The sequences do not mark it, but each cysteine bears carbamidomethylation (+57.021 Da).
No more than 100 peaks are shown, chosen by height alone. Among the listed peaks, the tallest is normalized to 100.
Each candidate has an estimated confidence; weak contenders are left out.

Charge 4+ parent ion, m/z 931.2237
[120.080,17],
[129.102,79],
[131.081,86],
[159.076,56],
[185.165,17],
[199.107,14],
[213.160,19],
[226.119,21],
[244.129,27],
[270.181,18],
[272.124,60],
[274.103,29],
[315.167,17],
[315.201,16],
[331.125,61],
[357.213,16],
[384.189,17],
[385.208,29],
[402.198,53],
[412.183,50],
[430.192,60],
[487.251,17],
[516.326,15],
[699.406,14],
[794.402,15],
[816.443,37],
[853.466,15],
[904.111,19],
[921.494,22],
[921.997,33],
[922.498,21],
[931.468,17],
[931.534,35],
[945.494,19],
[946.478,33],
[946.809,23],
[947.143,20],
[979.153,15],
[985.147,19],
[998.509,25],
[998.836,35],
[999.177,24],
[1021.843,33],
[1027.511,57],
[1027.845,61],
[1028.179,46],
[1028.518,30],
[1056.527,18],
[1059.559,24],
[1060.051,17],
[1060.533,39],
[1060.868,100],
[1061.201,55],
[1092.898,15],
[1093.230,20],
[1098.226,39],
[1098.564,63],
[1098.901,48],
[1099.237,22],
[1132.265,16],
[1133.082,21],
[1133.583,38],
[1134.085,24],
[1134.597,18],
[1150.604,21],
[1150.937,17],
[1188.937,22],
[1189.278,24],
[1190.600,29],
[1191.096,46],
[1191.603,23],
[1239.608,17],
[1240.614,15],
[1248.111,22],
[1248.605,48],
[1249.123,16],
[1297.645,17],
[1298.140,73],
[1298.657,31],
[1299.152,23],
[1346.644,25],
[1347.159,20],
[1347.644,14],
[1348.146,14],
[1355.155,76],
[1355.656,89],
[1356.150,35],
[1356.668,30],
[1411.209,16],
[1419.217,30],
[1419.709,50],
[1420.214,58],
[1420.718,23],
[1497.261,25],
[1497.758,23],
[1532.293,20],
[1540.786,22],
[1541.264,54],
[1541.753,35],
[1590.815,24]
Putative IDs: {"SADGVIVSGVKDVDDFFEHERTFLLEYHNRVK": "99%"}
Modified residues: none; Elemental formula: C167H253N45O52; Theoretical neutral mass: 3720.8536 Da; Intensity explained: 73%; Cleavages seen: 18 of 31; From protein: Sorting nexin-6 (SNX6, Q9UNH7); Protein positions: 194-225; Species: Homo sapiens; Order not shown by the fragments: S1-A2, G9-V10, F17-E18, H19-L25, Y27-H28, N29-K32
Fragment assignments:
* 1060.868 = y26(3+) 13C
* 1355.656 = y21(2+) 13C
* 131.081 = a2
* 129.102 = y1-H2O
* 1355.155 = y21(2+)
* 1098.564 = y27(3+) 13C
* 1027.845 = y25(3+) 13C
* 331.125 = b4
* 430.192 = b5
* 272.124 = int(DGV)
* 1420.214 = y22(2+) 13C2
* 1027.511 = y25(3+)
* 159.076 = b2
* 1061.201 = y26(3+) 13C2
* 402.198 = a5
* 412.183 = b5-H2O
* 1419.709 = y22(2+) 13C
* 1098.901 = y27(3+) 13C2
* 1248.605 = y19(2+) 13C
* 1191.096 = y18(2+) 13C
* 1028.179 = y25(3+) 13C2
* 1060.533 = y26(3+)
* 1098.226 = y27(3+)
* 1133.583 = y17(2+) 13C
* 816.443 = y6
* 1356.150 = y21(2+) 13C2
* 998.836 = y24(3+) 13C
* 921.997 = y14(2+) 13C
* 946.478 = y22(3+)
* 1419.217 = y22(2+)
* 1028.518 = y25(3+) 13C3
* 385.208 = int(DGVI)
* 274.103 = b3
* 1190.600 = y18(2+)
* 244.129 = int(KD)
* 998.509 = y24(3+)
* 1497.261 = y24(2+)
* 1346.644 = y21-NH3(2+)
* 999.177 = y24(3+) 13C2
* 1059.559 = y16(2+)
* 1134.085 = y17(2+) 13C2
* 946.809 = y22(3+) 13C
* 1497.758 = y24(2+) 13C
* 1420.718 = y22(2+) 13C3
* 1191.603 = y18(2+) 13C2
* 921.494 = y14(2+)
* 1099.237 = y27(3+) 13C3
* 1248.111 = y19(2+)
* 1540.786 = y25(2+)
* 922.498 = y14(2+) 13C2
* 1133.082 = y17(2+)
* 947.143 = y22(3+) 13C2
* 945.494 = y7
* 213.160 = int(VI)
* 270.181 = int(GVI)
* 120.080 = imm. F
* 1297.645 = y20(2+)
* 1060.051 = y16(2+) 13C
* 1239.608 = y19-NH3(2+)
* 185.165 = int(VI-CO)
* 357.213 = int(IVSG)
* 516.326 = y4

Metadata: The biological material was derived from Homo sapiens. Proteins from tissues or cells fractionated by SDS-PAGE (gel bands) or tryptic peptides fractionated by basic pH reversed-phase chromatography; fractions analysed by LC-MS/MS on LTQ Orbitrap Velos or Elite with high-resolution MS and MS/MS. The sample: clinical group: histologically normal; time: fetal; material: ovary; extract: basic reversed-phase peptide fractionation; method: basic reversed-phase fractionation, LTQ Orbitrap Elite; fraction: 16. enzyme=trypsin. Fragmentation was done with HCD.